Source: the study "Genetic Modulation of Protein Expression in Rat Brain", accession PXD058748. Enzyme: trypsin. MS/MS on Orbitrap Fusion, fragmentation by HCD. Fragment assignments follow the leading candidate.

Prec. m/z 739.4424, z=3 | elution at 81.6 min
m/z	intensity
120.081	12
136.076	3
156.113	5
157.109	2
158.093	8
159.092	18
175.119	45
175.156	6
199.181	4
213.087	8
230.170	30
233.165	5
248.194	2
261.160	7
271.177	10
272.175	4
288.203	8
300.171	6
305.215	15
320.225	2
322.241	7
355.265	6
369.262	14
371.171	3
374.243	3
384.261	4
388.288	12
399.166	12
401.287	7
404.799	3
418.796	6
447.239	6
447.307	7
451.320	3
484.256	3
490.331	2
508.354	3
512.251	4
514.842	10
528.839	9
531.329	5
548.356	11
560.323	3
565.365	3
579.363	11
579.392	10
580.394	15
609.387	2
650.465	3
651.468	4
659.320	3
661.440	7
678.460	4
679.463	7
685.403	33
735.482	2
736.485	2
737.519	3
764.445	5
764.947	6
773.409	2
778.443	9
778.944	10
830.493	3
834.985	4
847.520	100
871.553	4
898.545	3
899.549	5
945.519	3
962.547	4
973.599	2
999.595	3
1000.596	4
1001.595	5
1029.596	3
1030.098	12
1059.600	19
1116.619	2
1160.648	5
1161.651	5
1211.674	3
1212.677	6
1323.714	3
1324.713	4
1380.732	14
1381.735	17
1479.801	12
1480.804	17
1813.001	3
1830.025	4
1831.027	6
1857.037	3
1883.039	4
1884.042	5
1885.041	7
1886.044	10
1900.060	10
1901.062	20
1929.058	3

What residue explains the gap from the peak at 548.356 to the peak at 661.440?
gap=113.084; residue=leucine or isoleucine (L/I); residue mass=113.084

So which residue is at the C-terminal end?
That is arginine (R).

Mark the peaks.
847.520 y6, 175.119 y1, 685.403 b7++, 1059.600 y8, 159.092 immonium W, 1381.735 y11 isotope, 1480.804 y12 isotope, 305.215 tag ion, 369.262 b1++, 1380.732 y11, 120.081 immonium F, 399.166 PDW internal, 1479.801 y12, 548.356 y4, 579.363 b5++, 271.177 y2-NH3, 778.944 b8++ isotope, 528.839 b4++, 778.443 b8++, 213.087 PD internal, 288.203 y2, 158.093 y1-NH3, 261.160 IF internal, 447.307 b3++, 661.440 y5, 401.287 y3, 300.171 WI internal, 447.239 WIF internal, 418.796 b2++, 531.329 y4-NH3, 1161.651 y9 isotope, 233.165 IF-CO internal, 1160.648 y9, 272.175 WI-CO internal, 384.261 y3-NH3, 512.251 PDWI internal, 1324.713 y10 isotope, 834.985 b9++, 962.547 y7, 374.243 IFL internal, 659.320 PDWIF internal, 560.323 WIFL internal, 136.076 immonium Y, 945.519 y7-NH3, 830.493 y6-NH3, 1323.714 y10, 737.519 b1, 157.109 y1-H2O

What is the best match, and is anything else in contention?
[+304.2071]-K[+304.2071]VGYTPDWIFLLR, 0.99

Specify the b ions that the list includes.
b1, b2, b3, b4, b5, b7, b8 and b9.

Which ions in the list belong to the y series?
y1, y2, y3, y4, y5, y6, y7, y8, y9, y10, y11 and y12.